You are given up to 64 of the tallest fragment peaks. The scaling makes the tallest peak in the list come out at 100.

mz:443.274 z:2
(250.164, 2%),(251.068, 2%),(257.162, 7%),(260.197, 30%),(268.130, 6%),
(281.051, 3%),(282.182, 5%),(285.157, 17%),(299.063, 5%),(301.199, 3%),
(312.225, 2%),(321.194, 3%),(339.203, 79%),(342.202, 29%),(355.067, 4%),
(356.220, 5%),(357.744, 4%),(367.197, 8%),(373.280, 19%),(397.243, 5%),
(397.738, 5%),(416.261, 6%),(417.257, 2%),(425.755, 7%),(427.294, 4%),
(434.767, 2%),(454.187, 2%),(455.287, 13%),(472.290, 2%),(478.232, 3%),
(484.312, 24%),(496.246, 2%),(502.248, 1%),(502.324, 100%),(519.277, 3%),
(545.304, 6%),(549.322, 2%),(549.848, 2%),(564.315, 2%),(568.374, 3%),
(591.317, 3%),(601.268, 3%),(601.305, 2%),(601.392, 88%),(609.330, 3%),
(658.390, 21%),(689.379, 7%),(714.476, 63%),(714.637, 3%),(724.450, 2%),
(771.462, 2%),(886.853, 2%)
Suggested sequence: GNLVELLK (confidence 99%)
Modifications: none
Chemical formula: C40H72N10O12
Monoisotopic mass: 884.5331 Da
Matched intensity: 67%
Bond coverage: 5 of 7
Protein match: Uncharacterized protein (MXAN_3953, Q1D5E0)
Location: 475-482
Residues whose order the peaks leave open: G1-N2, L7-K8
Matched peaks:
260.197 y2
373.280 y3
502.324 y4
601.392 y5
301.199 y5^2
714.476 y6
357.744 y6^2
285.157 b3
484.312 y4-18
268.130 b3-17
367.197 b4-17
496.246 b5-17
609.330 b6-17
257.162 a3
342.202 internal-LVE
356.220 internal-ELL
455.287 internal-LVEL

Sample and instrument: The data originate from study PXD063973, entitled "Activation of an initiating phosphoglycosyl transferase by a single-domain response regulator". The biological source of the sample is Myxococcus xanthus DK 1622. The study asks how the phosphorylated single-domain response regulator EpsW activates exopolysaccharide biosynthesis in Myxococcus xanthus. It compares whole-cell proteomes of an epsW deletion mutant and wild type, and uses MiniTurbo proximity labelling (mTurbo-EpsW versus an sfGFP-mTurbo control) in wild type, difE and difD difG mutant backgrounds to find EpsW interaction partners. Cells grown exponentially in 1% CTT broth; whole-cell SLS lysis, trypsin digest and DIA, or biotin labelling, streptavidin pull-down and on-bead digest with DDA; nanoLC C18, Orbitrap Exploris 480, HCD. Experimental condition: strain: DK1622 background; material: cells. The protein sample was treated with trypsin for digestion. Instrument and fragmentation method: Orbitrap Exploris 480, HCD.